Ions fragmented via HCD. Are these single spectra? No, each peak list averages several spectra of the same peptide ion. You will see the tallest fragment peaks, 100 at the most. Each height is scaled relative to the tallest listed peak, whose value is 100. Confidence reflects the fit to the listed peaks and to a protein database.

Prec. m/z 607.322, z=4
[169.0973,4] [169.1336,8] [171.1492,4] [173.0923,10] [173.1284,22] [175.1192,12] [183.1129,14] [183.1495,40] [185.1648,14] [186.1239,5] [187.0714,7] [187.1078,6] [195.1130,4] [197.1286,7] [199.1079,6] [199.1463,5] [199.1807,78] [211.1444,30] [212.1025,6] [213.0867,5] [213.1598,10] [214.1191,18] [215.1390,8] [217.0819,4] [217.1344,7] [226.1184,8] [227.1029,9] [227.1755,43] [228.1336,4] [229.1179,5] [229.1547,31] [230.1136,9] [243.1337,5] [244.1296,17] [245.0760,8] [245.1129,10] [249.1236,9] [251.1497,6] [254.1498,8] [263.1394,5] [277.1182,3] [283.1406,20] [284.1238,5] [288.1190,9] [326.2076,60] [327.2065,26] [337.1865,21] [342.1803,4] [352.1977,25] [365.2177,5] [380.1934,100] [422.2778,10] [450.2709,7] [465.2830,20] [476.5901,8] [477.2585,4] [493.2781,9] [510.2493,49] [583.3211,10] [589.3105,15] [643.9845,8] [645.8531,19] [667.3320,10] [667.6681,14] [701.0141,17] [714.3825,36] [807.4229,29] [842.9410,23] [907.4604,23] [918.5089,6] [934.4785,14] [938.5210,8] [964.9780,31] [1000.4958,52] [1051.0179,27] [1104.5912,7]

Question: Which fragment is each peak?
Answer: 175.1192 = y1, 510.2493 = y4, 934.4785 = y8, 589.3105 = y10(2+), 645.8531 = y11(2+), 714.3825 = y12(2+), 476.5901 = y12(3+), 807.4229 = y13(2+), 842.9410 = y14(2+), 907.4604 = y15(2+), 964.9780 = y16(2+), 1000.4958 = y17(2+), 667.3320 = y17(3+), 1051.0179 = y18(2+), 701.0141 = y18(3+), 227.1755 = b2, 199.1807 = a2, 288.1190 = internal TAD, 667.6681 = y17(3+) iso1

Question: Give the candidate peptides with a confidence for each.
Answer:
1. LLVTADEAWHISRPLVDFGMR - very high

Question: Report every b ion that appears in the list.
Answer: b2.

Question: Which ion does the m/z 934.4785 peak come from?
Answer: The ion at m/z 934.4785 is y8, corresponding to the last 8 residues (PLVDFGMR), charge 1+.

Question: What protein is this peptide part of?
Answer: Pyridoxal kinase PdxY (pdxY, P77150), residues 197 to 217.

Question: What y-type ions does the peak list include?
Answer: y1, y4, y8, y10, y11, y12, y13, y14, y15, y16, y17 and y18.